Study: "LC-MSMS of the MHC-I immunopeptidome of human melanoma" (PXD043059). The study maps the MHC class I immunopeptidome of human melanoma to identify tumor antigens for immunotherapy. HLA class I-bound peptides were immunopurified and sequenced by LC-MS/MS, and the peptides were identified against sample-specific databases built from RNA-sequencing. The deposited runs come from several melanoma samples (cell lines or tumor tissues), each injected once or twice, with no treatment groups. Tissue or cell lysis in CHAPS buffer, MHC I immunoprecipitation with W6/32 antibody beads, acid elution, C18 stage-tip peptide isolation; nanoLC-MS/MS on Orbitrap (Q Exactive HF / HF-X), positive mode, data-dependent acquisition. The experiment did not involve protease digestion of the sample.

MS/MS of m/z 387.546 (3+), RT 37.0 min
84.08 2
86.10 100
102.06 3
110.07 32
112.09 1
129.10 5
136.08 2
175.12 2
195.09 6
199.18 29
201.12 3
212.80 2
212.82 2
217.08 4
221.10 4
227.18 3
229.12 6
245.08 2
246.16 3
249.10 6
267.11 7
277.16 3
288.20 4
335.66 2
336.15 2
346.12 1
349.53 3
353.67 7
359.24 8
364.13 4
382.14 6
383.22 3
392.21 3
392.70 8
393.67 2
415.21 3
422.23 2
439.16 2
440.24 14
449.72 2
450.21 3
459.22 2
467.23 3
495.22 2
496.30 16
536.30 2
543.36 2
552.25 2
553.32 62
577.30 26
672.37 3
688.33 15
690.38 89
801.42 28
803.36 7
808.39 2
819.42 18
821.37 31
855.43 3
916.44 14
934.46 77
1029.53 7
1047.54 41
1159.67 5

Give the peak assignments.
288.20 [y2 +RI] | 359.24 [y3 +A] | 496.30 [y4 +H] | 553.32 [y5 +G] | 277.16 [y5^2+] | 690.38 [y6 +H] | 819.42 [y7 +E] | 934.46 [y8 +D] | 1047.54 [y9 +L] | 227.18 [b2 +LL] | 1029.53 [b9] | 536.30 [y5-NH3] | 801.42 [y7-H2O] | 916.44 [y8-H2O] | 459.22 [y8-NH3^2+] | 199.18 [a2] | 195.09 [HG internal] | 201.12 [LD-CO internal] | 217.08 [DE-CO internal] | 229.12 [LD internal] | 245.08 [DE internal] | 249.10 [EH-H2O internal] | 267.11 [EH internal] | 364.13 [DEH-H2O internal] | 382.14 [DEH internal] | 439.16 [DEHG internal] | 495.22 [LDEH internal] | 86.10 [immonium L/I] | 102.06 [immonium E] | 110.07 [immonium H] | 112.09 [immonium R-NH3]

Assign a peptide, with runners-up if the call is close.
LLDEHGHARI
Confidence: 98%